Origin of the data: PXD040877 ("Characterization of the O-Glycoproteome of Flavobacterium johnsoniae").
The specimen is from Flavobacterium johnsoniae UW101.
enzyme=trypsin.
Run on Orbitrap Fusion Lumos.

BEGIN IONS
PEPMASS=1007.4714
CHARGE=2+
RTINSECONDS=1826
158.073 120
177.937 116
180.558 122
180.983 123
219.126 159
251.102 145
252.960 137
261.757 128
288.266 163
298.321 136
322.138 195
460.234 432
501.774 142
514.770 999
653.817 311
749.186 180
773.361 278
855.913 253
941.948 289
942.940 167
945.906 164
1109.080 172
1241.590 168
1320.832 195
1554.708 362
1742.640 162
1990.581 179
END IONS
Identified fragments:
* 460.23 = y4
* 773.36 = y7
* 514.77 = y9(2+)
* 653.82 = y11(2+)
* 251.10 = b2
* 322.14 = b3
* 1241.59 = b11
* 1554.71 = b14
* 855.91 = b15(2+)
Top hit: SYATAVDYDVRPTDRPGM [90%]
Elemental formula: C86H132N24O30S
Monoisotopic mass: 2012.9262 Da
Intensity explained: 52%
Bonds covered: 7 of 17
Order taken from the database: S1-Y2, T4-D7, Y8-D9, V10-R11, P12-D14, P16-M18